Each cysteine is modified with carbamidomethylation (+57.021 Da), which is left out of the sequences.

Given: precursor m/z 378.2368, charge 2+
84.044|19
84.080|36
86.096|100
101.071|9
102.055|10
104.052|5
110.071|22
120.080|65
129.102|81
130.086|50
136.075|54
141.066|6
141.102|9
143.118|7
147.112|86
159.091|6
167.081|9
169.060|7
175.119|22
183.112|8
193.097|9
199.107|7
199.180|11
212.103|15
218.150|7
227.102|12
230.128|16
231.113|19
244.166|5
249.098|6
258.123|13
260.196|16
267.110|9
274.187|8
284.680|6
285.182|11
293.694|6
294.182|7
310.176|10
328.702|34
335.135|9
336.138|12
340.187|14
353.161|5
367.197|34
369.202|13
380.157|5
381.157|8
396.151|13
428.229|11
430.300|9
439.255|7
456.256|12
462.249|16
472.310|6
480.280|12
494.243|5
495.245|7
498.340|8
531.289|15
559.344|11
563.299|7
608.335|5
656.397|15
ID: VPELVAK
Match probability: 99%
Modifications: none
Calculated monoisotopic mass: 754.4589 Da
Backbone bonds with an ion: 6 of 6
Stretches of unproven order: none
Fragment assignments:
- Imm-L/I, 86.096
- y1, 147.112
- y1-H2O, 129.102
- y1-NH3, 130.086
- Imm-K-NH3, 84.080
- y6^2, 328.702
- Imm-E-H2O, 84.044
- y6, 656.397
- int PEL, 340.187
- y5, 559.344
- Imm-E, 102.055
- y4, 430.300
- y2, 218.150
- b4, 439.255

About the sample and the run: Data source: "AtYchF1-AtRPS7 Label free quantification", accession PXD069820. The specimen is from Arabidopsis thaliana. Recorded for this sample: material: whole seedlings; time: 11 days old. Digestion enzyme: trypsin. Fragment spectra were generated by HCD and measured on Orbitrap Fusion Lumos.